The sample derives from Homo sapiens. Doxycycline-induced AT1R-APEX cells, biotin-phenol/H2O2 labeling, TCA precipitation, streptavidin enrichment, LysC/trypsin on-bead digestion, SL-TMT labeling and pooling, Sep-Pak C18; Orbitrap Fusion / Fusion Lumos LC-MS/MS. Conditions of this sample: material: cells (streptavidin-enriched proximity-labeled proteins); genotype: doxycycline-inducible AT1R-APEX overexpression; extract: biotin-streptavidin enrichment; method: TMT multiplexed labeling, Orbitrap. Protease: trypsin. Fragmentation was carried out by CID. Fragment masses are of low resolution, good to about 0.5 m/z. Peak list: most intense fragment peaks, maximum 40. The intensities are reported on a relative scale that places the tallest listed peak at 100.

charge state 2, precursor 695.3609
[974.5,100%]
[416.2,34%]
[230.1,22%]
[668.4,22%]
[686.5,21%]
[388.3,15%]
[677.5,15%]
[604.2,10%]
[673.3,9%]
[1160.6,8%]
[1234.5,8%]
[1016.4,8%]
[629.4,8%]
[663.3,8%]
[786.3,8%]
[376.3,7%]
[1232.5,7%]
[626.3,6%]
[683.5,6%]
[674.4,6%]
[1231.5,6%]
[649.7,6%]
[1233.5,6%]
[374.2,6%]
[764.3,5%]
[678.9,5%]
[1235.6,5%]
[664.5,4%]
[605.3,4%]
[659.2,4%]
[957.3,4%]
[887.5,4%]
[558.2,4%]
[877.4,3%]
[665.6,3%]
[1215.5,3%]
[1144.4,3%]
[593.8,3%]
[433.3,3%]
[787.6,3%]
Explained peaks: 374.2 = y3 +QAR; 604.2 = y5 +TE; 764.3 = y6 +C[Carbamidomethyl]; 877.4 = y7 +I; 974.5 = y8 +P; 416.2 = b1 +[TMT6plex]-W; 626.3 = b3 +PI; 786.3 = b4 +C[Carbamidomethyl]; 887.5 = b5 +T; 1016.4 = b6 +E; 1144.4 = b7 +Q; 1215.5 = b8 +A; 388.3 = a1; 686.5 = precursor-H2O 2+; 605.3 = y5 isotope
Plausible peptides:
1) [TMT6plex]-WPIC[Carbamidomethyl]TEQAR (0.99)
Elemental formula: C58[13C]4H97N16[15N]O17S | Mass error: -0.1 ppm | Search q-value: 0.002 | Organism: Homo sapiens